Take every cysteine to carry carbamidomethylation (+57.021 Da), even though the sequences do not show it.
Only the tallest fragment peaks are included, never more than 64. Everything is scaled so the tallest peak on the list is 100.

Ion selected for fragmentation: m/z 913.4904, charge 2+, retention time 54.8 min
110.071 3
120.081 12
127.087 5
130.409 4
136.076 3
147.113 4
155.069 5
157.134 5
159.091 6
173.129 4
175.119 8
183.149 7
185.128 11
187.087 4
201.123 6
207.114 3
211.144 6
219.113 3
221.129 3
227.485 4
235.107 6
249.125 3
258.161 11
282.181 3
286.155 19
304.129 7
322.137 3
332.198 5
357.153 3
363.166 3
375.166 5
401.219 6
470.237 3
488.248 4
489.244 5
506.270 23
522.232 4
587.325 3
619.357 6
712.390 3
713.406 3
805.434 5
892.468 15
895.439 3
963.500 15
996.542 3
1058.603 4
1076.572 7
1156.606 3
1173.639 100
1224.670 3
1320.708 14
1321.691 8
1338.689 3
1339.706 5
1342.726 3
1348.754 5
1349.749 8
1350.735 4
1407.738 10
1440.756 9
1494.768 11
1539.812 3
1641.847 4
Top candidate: IAFSSFPIASWLPAYR (prob. 99%)
Formula: C90H128N20O21
Calculated monoisotopic mass: 1824.9563 Da
Cleavages seen: 12 of 15
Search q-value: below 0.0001
Residues the ladder does not order: I1-A2, P13-Y15
Annotation: {"120.081": "imm F", "136.076": "imm Y", "157.134": "a2", "159.091": "imm W", "175.119": "y1", "183.149": "int PI-CO", "185.128": "b2", "207.114": "int FS-CO", "211.144": "int PI", "219.113": "int AF", "235.107": "int FS", "282.181": "int PIA", "304.129": "int FSS-H2O", "322.137": "int FSS", "332.198": "b3", "401.219": "b4-H2O", "488.248": "b5-H2O", "489.244": "y4-NH3", "506.270": "b5", "587.325": "y10^2+", "619.357": "y5", "805.434": "y6", "892.468": "y7", "963.500": "y8", "1076.572": "y9", "1156.606": "y10-NH3", "1173.639": "y10", "1320.708": "b12", "1407.738": "y12", "1494.768": "y13", "1641.847": "y14"}

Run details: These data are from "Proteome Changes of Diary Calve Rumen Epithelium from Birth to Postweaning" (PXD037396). Sample: Bos taurus. Proteolytic enzyme: trypsin. Instrument used: Q Exactive HF. Fragmentation used: HCD.